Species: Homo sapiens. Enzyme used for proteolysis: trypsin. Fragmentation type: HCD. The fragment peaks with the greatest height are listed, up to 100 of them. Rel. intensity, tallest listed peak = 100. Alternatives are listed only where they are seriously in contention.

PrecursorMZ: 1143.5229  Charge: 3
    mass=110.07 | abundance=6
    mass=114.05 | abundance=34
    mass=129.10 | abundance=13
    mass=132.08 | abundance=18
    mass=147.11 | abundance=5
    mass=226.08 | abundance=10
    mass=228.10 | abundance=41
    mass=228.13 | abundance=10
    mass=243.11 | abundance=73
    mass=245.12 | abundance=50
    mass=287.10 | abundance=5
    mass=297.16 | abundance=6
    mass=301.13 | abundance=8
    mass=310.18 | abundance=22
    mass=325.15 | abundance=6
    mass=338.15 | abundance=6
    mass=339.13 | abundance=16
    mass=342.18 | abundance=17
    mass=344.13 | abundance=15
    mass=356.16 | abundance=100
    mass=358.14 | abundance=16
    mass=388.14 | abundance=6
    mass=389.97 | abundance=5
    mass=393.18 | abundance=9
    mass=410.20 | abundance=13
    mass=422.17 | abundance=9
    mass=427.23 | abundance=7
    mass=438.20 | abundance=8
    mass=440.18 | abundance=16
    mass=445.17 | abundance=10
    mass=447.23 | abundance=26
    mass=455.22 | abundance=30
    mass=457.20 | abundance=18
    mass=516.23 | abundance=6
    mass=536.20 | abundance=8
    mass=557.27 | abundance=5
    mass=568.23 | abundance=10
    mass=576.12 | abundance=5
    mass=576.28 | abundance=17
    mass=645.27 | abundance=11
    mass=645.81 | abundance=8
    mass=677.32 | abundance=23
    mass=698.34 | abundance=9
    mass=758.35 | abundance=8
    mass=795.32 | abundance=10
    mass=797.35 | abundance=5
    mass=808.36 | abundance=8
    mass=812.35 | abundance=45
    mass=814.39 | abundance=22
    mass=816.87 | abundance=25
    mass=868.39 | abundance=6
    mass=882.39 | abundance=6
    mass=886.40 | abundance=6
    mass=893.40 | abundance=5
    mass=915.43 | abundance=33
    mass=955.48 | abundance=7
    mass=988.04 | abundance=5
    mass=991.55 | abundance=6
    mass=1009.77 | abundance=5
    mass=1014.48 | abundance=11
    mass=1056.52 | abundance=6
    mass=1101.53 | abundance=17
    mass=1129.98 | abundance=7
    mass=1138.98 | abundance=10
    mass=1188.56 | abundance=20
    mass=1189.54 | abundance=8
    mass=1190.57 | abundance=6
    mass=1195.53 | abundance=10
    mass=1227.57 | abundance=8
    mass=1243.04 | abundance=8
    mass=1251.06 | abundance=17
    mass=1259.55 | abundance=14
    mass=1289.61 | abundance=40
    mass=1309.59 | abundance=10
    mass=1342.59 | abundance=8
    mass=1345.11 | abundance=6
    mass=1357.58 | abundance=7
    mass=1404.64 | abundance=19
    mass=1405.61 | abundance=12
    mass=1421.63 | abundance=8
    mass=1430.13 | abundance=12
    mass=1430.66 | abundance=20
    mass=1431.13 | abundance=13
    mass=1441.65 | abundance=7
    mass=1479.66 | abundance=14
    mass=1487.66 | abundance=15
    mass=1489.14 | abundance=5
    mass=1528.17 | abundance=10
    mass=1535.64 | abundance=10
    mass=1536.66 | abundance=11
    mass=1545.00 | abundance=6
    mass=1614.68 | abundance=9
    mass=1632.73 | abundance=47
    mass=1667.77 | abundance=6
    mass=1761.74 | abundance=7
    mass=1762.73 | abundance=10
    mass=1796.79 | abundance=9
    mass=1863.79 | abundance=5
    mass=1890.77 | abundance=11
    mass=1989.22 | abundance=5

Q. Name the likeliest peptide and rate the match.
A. (carb)-ANQVNGNAVQLKEEEEPMDTSSVTHTEHYK (confidence 0.95)

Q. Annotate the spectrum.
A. 147.11 y1+ +K, 310.18 y2+ +Y, 447.23 y3+ +H, 576.28 y4+ +E, 677.32 y5+ +T, 814.39 y6+ +H, 915.43 y7+ +T, 1014.48 y8+ +V, 1101.53 y9+ +S, 1188.56 y10+ +S, 1289.61 y11+ +T, 1404.64 y12+ +D, 1632.73 y14+ +PM, 816.87 y14++, 1138.98 y19++, 1195.53 y20++ +L, 1259.55 y21++ +Q, 1430.13 y25++, 812.35 b8+, 1667.77 b15+, 129.10 y1-H2O+, 797.35 y6-NH3+, 808.36 y14-NH3++, 1129.98 y19-H2O++, 1251.06 y21-NH3++, 1421.63 y25-NH3++, 795.32 b8-NH3+, 243.11 internal GNA, 342.18 internal NQV, 344.13 internal PMD, 388.14 internal EEE, 445.17 internal PMDT, 516.23 internal KEEE, 110.07 Imm-H